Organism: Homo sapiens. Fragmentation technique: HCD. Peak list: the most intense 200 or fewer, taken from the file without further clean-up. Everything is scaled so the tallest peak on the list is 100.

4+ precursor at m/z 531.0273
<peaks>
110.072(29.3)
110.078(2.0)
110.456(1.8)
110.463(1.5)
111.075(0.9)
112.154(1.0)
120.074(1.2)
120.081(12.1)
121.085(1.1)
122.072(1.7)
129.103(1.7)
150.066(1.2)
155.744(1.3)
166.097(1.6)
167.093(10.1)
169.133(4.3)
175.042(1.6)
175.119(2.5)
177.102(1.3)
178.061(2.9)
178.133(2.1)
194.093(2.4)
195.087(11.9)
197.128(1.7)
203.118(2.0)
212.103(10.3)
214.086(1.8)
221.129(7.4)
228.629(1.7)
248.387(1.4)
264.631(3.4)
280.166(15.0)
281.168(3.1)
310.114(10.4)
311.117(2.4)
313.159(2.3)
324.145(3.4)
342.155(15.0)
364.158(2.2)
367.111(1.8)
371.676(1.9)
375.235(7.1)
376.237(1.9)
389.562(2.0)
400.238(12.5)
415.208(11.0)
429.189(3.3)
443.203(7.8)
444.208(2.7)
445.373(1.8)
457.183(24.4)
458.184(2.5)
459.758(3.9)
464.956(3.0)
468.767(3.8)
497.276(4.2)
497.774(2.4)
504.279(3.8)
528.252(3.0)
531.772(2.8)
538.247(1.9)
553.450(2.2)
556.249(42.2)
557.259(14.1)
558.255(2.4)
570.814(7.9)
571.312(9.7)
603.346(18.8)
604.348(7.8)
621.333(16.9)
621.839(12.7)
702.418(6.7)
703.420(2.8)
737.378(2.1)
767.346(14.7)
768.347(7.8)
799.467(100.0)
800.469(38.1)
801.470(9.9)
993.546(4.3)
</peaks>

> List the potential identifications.
DGHFVPNITFGHPVVESLR - near certain

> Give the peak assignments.
799.467 y(7), 556.249 b(5), 800.469 y(7) isotope, 110.072 imm. H, 457.183 b(4), 603.346 y(5), 621.333 y(11)++, 342.155 int GHF, 767.346 b(7), 621.839 y(11)++ isotope, 400.238 y(7)++, 120.081 imm. F, 195.087 int GH, 310.114 b(3), 212.103 int PN, 167.093 int GH-CO, 801.470 y(7) 2nd isotope, 571.312 y(10)++ isotope, 570.814 y(10)++, 443.203 int TFGH, 604.348 y(5) isotope, 768.347 b(7) isotope, 375.235 y(3), 702.418 y(6), 169.133 int VP-CO, 993.546 y(9), 497.276 y(9)++, 459.758 y(8)-H2O++, 468.767 y(8)++, 504.279 y(4), 429.189 a(4), 703.420 y(6) isotope, 444.208 int TFGH isotope, 175.119 y(1), 458.184 b(4) isotope, 497.774 y(9)++ isotope, 311.117 b(3) isotope, 538.247 b(5)-H2O, 376.237 y(3) isotope, 197.128 int VP, 121.085 imm. F isotope